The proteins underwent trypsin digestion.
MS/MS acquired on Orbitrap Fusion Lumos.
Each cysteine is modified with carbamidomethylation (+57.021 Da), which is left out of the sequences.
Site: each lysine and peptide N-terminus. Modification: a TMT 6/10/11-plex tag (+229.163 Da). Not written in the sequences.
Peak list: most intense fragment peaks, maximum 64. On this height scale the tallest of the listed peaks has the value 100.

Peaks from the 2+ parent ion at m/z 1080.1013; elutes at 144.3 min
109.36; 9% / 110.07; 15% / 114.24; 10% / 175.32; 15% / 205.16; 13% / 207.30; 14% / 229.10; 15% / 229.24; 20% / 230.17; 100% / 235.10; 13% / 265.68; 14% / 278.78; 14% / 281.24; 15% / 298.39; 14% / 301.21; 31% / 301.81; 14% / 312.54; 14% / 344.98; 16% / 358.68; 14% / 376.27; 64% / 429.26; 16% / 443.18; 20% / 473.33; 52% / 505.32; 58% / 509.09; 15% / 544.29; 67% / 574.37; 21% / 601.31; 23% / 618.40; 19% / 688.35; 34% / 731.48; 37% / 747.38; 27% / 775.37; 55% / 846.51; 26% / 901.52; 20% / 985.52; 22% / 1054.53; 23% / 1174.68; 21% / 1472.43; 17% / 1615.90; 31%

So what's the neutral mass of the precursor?
With 1.00728 as the proton mass, (m/z − 1.00728) × 2 = 2158.188 Da.

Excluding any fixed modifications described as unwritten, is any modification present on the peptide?
No modification to report.

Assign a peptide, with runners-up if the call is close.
{"AQDGSSPLSLQDLIEK": 0.99}

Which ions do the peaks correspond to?
376.27 (y1 +K), 505.32 (y2 +E), 618.40 (y3 +I), 731.48 (y4 +L), 846.51 (y5 +D), 1174.68 (y8 +SLQ), 1615.90 (y13), 301.21 (b1 +A), 429.26 (b2 +Q), 544.29 (b3 +D), 601.31 (b4 +G), 688.35 (b5 +S), 775.37 (b6 +S), 985.52 (b8 +PL), 1054.53 (b9-H2O), 747.38 (a6), 230.17 (cleaved tag)

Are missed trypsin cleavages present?
Missed sites: 0.

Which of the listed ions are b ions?
b1, b2, b3, b4, b5, b6 and b8.

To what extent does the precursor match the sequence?
A theoretical m/z of 1080.1016 puts the error at -0.3 ppm.

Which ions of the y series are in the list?
y1, y2, y3, y4, y5, y8 and y13.